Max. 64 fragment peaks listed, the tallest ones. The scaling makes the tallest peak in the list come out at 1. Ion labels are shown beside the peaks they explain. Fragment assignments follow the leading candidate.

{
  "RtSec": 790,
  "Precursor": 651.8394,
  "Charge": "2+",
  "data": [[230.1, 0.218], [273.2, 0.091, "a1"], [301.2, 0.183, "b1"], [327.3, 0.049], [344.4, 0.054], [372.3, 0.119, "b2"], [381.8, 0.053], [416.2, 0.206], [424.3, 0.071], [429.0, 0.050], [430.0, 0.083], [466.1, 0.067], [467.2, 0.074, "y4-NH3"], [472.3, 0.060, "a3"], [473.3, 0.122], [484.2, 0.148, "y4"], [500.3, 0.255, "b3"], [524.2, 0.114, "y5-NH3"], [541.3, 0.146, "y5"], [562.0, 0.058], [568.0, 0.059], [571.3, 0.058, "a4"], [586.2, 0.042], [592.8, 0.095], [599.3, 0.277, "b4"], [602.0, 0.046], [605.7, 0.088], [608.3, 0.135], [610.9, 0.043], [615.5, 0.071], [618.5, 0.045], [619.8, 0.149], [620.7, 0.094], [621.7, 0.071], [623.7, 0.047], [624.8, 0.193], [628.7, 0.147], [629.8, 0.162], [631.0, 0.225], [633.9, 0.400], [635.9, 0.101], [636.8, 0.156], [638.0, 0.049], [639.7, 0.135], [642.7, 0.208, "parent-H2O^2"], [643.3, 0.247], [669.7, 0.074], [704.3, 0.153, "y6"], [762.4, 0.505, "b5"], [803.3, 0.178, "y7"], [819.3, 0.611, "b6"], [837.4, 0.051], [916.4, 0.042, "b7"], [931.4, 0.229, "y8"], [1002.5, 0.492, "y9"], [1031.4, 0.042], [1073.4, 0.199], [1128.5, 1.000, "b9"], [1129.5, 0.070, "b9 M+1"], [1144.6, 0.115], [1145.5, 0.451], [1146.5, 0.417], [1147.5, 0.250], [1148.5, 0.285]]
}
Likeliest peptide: [TMT6plex]-AAQVM[Dioxidation]GPPDR
Confidence in the match: 0.90
PTMs: a TMT 6/10/11-plex tag on the N-terminus and dioxidation on M5; Calculated mass: 1301.6601 Da; Precursor mass error: +3.2 ppm; Share of listed intensity explained: 47%; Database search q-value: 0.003; Source protein: Far upstream element-binding protein 3 (FUBP3, Q96I24)

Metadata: Taxonomy: Homo sapiens. The peptides result from digestion with trypsin. Mass spectrometer: Orbitrap Fusion Lumos. Fragmentation method: CID. Fragments were measured at unit resolution, so match them within 0.5 m/z.